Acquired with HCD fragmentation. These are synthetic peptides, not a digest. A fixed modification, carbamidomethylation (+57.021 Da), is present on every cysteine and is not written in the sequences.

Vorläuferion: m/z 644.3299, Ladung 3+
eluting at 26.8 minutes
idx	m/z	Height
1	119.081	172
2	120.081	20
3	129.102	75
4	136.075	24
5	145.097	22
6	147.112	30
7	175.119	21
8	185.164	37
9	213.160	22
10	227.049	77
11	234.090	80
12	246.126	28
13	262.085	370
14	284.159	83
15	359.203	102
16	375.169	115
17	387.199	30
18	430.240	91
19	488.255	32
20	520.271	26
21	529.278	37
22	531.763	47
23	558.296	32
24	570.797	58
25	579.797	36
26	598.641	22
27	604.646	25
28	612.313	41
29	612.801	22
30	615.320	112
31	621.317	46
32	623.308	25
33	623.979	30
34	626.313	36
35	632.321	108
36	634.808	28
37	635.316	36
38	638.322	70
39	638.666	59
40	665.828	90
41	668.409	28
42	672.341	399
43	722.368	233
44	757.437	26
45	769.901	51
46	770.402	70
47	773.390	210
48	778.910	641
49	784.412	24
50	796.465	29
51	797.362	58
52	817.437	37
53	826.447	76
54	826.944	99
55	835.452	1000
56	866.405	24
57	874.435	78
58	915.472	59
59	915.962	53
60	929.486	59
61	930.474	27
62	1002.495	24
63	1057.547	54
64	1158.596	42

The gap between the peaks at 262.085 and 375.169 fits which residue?
Between the peaks lies a gap of 113.084, matching leucine or isoleucine (L/I), for which the residue mass is 113.084.

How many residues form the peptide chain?
18 residues in total.

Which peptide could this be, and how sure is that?
TCILLRGDQTTGGQAPSR 99%

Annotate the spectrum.
y(1) = 175.12, a(2) = 234.09, b(2) = 262.09, y(3) = 359.20, b(3) = 375.17, y(8) 2+ = 387.20, y(4) = 430.24, b(4) = 488.26, b(9)-H2O 2+ = 520.27, b(9) 2+ = 529.28, y(5) = 558.30, b(10)-H2O 2+ = 570.80, b(10) 2+ = 579.80, y(6) = 615.32, b(11)-H2O 2+ = 621.32, prec-H2O 3+ = 638.32, y(13) 2+ = 665.83, y(7) = 672.34, y(14) 2+ = 722.37, b(6) = 757.44, y(15)-H2O 2+ = 769.90, y(15)-NH3 2+ = 770.40, y(8) = 773.39, y(15) 2+ = 778.91, y(16)-H2O 2+ = 826.45, y(16)-NH3 2+ = 826.94, y(16) 2+ = 835.45, y(9) = 874.44, y(17) 2+ = 915.47, b(8) = 929.49, y(10) = 1002.50, b(9) = 1057.55, b(10) = 1158.60

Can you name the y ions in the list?
y1, y3, y4, y5, y6, y7, y8, y9, y10, y13, y14, y15, y16 and y17.

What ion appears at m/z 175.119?
What appears at m/z 175.119 is y(1), namely the last residue (R), charge 1+.

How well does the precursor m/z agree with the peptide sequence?
The m/z should be 644.3303 in theory, so the error is -0.6 ppm.

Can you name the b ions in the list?
b2, b3, b4, b6, b8, b9 and b10.